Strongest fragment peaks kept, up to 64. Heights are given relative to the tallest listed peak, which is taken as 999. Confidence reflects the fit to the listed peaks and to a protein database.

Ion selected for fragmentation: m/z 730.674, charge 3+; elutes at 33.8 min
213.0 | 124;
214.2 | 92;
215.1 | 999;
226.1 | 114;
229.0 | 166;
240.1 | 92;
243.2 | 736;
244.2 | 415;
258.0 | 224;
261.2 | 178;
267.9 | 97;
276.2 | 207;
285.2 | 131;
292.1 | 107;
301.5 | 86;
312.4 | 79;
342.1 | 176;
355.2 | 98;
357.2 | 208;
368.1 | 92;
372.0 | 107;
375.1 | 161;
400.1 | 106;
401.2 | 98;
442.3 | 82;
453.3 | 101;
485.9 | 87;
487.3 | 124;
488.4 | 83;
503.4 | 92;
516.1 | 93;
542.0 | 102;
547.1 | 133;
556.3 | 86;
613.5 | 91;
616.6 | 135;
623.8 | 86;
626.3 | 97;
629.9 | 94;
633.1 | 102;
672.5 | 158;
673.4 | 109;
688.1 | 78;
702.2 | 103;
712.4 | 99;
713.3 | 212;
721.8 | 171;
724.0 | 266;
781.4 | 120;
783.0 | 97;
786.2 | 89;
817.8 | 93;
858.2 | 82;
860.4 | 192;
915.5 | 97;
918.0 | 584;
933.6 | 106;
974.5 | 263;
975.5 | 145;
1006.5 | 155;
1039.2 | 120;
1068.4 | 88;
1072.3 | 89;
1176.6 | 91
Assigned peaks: 276.2 = y2, 375.1 = y3, 547.1 = y5, 623.8 = y11 2+, 688.1 = y12 2+, 724.0 = y13 2+, 781.4 = y14 2+, 860.4 = y16 2+, 918.0 = y17 2+, 974.5 = y18 2+, 1039.2 = y19 2+, 243.2 = b2, 357.2 = y3-H2O, 215.1 = a2
Leading candidate: LEIN[Deamidated]GTDAEAERDVEGDVEK
Confidence in the match: near certain
Molecular formula: C89H144N24O40; Intensity explained: 41%; Bonds covered: 11 of 19; Stretches of unproven order: G5-T6, A10-E15, G16-D17, E19-K20

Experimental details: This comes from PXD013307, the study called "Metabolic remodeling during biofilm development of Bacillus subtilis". Source organism: Bacillus subtilis subsp. subtilis NCIB 3610 = ATCC 6051 = DSM 10. Recorded for this sample: strain: NCIB 3610; material: pellicle biofilm cells; time: 28 h. Proteolysis: trypsin. Frag. method: HCD. Fragment tolerance: 0.5 m/z.